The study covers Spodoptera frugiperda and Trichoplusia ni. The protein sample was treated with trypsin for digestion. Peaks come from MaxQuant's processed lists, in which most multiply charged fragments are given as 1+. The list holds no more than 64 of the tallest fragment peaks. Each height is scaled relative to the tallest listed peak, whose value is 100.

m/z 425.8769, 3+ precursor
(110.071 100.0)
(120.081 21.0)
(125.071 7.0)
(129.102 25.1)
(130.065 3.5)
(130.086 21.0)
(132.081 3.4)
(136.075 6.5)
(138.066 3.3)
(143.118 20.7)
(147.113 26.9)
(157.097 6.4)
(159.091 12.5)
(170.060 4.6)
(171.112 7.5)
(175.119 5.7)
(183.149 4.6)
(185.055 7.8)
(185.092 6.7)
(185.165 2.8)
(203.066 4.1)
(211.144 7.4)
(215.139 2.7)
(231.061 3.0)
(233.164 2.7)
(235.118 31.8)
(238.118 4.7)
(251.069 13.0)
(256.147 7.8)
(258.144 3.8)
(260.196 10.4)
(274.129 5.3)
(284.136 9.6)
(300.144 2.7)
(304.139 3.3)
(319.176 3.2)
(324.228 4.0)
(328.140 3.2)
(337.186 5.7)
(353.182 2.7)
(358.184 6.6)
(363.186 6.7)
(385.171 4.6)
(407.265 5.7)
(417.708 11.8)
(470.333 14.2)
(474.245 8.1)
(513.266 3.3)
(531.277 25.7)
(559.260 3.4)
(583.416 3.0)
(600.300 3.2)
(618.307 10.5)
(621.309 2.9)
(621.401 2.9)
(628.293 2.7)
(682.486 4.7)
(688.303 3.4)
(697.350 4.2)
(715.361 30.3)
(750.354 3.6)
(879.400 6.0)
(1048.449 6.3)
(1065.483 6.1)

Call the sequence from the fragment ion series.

Precursor at m/z 425.8769 and 3+, hence neutral mass 1274.609 Da.

y ions read from the C-terminal end; the starting point is water plus a proton (19.018):
y1 147.113: +128.095 = K
y2 337.186: +190.073 = W(+3.99)
y3 474.245: +137.059 = H
y4 621.309: +147.064 = F
y5 750.354: +129.045 = E
y6 879.400: +129.046 = E
y7 1065.483: +186.083 = W
End of the y ladder to MH+: 210.13 = possibly L/I + P (order not shown)

Sequence with mass gaps: [210.13 Da]WEEFHW(kyn)K.

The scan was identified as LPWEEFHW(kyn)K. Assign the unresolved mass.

210.13: LP, 210.137 by calculation
The peptide's calculated mass is 1274.608 Da.

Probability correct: 90%
What each peak is:
147.113	y1
337.186	y2
474.245	y3
621.309	y4
750.354	y5
879.400	y6
1065.483	y7
211.144	b2
129.102	y1-H2O
130.086	y1-NH3
319.176	y2-H2O
1048.449	y7-NH3
183.149	a2
110.071	H immonium
120.081	F immonium
159.091	W immonium